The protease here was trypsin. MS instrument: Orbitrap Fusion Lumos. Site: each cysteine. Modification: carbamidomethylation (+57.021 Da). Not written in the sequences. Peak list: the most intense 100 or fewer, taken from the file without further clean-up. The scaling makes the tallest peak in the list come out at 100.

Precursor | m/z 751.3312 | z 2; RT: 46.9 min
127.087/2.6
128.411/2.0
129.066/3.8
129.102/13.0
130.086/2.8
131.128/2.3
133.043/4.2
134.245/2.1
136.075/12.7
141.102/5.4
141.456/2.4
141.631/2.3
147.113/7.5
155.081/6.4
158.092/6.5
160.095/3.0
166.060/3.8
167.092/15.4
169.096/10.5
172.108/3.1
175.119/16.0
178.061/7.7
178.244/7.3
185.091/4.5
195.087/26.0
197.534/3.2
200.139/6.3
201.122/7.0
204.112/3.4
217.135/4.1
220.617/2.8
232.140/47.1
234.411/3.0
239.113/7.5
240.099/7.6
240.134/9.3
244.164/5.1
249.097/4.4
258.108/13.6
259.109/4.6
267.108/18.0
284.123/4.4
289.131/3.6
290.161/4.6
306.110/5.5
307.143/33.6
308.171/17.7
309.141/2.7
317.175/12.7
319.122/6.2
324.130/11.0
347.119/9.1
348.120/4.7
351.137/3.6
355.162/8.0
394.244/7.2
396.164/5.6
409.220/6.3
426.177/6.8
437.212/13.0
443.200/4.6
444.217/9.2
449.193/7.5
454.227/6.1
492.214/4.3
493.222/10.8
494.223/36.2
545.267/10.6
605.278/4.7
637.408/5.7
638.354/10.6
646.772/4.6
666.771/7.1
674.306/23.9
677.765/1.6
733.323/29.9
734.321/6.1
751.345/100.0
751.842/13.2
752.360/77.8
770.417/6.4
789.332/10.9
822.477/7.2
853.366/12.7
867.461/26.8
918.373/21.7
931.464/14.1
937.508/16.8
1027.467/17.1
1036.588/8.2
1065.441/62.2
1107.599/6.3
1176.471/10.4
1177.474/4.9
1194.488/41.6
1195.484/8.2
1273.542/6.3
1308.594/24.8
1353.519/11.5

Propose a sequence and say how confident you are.
1. IGHEFEDETPDGR, probability 99%

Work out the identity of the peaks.
y1-NH3	158.092
y1	175.119
y2	232.140
b3-H2O	290.161
b3	308.171
int GHE	324.130
a4	409.220
b4	437.212
y4	444.217
y5	545.267
y6	674.306
y7	789.332
y8	918.373
y9	1065.441
y10-H2O	1176.471
y10-H2O isotope	1177.474
y10	1194.488
y10 isotope	1195.484

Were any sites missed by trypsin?
Count: 0.

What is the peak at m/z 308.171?
The peak at m/z 308.171 is assigned to b3, which represents the first 3 residues (IGH), charge 1+.